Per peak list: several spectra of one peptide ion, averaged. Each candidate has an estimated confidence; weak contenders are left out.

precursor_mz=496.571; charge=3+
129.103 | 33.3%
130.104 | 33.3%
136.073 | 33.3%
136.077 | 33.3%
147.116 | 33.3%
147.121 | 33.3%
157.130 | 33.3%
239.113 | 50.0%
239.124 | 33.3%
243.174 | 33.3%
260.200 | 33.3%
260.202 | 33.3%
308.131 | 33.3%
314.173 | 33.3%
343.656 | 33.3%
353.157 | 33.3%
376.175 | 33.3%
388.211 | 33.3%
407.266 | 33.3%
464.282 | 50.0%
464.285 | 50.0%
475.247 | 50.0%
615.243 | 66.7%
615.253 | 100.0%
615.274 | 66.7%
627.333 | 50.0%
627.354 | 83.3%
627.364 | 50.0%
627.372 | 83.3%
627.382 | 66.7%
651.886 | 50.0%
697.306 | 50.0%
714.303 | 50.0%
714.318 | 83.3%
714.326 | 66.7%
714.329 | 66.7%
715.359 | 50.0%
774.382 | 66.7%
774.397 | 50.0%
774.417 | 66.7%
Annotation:
147.116,y1 +K
260.200,y2 +L
407.266,y3 +F
464.285,y4 +G
627.354,y5 +Y
314.173,y5++
774.382,y6 +M[+15.9949]
239.113,b2 +TH
353.157,b3 +N
615.253,b5 +FD
308.131,b5++
714.318,b6 +V
129.103,y1-H2O
243.174,y2-NH3
697.306,b6-NH3
475.247,parent-CH4SO+++
136.077,Imm-Y
Potential peptides: {"THNFDVM[+15.9949]YGFLK": 0.99}
Calculated monoisotopic mass: 1486.6915 Da | Cleavages seen: 9 of 11 | Order not shown by the fragments: T1-H2, F4-D5

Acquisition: Species sampled: Zea mays. Fragmentation: CID.